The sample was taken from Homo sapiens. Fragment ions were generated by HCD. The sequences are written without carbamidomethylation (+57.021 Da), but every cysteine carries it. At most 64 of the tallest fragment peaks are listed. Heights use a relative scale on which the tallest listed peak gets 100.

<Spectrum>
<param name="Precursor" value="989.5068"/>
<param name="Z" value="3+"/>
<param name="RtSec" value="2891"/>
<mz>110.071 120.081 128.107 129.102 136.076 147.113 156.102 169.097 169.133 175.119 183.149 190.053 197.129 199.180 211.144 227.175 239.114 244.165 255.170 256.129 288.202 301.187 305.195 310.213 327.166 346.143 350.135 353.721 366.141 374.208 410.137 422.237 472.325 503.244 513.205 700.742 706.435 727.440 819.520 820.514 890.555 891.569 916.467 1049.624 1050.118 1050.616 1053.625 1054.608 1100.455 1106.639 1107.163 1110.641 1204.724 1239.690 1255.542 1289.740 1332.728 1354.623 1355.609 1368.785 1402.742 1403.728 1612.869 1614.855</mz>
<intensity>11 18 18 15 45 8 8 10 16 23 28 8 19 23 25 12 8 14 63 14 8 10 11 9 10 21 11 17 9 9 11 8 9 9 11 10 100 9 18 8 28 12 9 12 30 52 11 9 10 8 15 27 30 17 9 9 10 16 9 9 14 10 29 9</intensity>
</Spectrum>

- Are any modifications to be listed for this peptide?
  Yes. Modification(s): acetylation on the N-terminus.

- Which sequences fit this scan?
  [+42.0106]-IVMDSGDGVTHTVPIYEGYALPHAILR, probability 99%

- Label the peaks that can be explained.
  110.071 -> imm(H) | 128.107 -> a1 | 136.076 -> imm(Y) | 156.102 -> b1 | 169.133 -> int(VP-28) | 175.119 -> y1 | 183.149 -> int(PI-28) | 197.129 -> int(VP) | 211.144 -> int(PI) | 227.175 -> a2 | 239.114 -> int(TH) | 255.170 -> b2 | 288.202 -> y2 | 305.195 -> y5^2 | 310.213 -> int(VPI) | 346.143 -> int(VMD) | 350.135 -> int(YEG) | 353.721 -> y6^2 | 374.208 -> int(PIY) | 472.325 -> y4 | 706.435 -> y6 | 819.520 -> y7 | 890.555 -> y8 | 1053.625 -> y9 | 1110.641 -> y10 | 1239.690 -> y11 | 1354.623 -> b13 | 1402.742 -> y12 | 1612.869 -> y14

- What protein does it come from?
  Actin, cytoplasmic 2 (ACTG1, P63261), residues 151 to 177; the same sequence is also encoded elsewhere (other genes: 1).

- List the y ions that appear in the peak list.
  y1, y2, y4, y5, y6, y7, y8, y9, y10, y11, y12 and y14.